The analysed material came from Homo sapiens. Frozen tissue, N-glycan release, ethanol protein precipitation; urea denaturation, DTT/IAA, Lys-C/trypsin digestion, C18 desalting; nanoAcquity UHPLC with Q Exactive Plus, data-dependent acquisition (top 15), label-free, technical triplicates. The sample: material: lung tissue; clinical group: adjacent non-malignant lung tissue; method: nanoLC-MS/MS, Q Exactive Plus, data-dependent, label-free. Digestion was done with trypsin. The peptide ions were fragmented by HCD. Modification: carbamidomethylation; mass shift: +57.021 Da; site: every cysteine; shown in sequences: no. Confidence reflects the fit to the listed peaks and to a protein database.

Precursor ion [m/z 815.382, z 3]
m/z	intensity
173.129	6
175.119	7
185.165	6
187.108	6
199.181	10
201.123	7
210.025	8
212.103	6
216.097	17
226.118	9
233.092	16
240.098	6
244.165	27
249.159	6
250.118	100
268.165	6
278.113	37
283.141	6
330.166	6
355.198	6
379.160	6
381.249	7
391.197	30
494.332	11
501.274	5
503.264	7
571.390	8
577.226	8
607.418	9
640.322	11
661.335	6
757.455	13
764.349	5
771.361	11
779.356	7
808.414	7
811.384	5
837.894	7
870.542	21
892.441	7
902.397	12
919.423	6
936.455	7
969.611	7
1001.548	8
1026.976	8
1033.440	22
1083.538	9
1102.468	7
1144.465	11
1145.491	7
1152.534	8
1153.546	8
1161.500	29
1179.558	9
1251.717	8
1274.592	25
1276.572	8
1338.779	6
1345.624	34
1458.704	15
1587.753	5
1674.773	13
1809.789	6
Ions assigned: 244.165: y2 +PK, 503.264: y4 +MQ, 640.322: y5 +H, 771.361: y6 +M, 902.397: y7 +M, 1033.440: y8 +M, 1161.500: y9 +Q, 1274.592: y10 +I, 1345.624: y11 +A, 1458.704: y12 +I, 1587.753: y13 +E, 1674.773: y14 +S, 837.894: y14^2, 919.423: y15^2 +Y, 1026.976: y17^2 +SQ, 278.113: b2 +NY, 391.197: b3 +I, 355.198: y3-NH3, 1144.465: y9-NH3, 250.118: a2, 173.129: internal IS-CO, 201.123: internal IS, 216.097: internal SQ, 226.118: internal QP, 330.166: internal SEI, 379.160: internal SQY
Peptide candidates: {"NYISQYSEIAIQMMMHMQPK via the M+1 peak": "90%"}
Modifications: none
Intensity explained: 61%
Bonds covered: 15 of 19
From protein: Prosaposin (PSAP, P07602)
Species: Homo sapiens
Observed mass: 2443.124 Da (M+1 peak)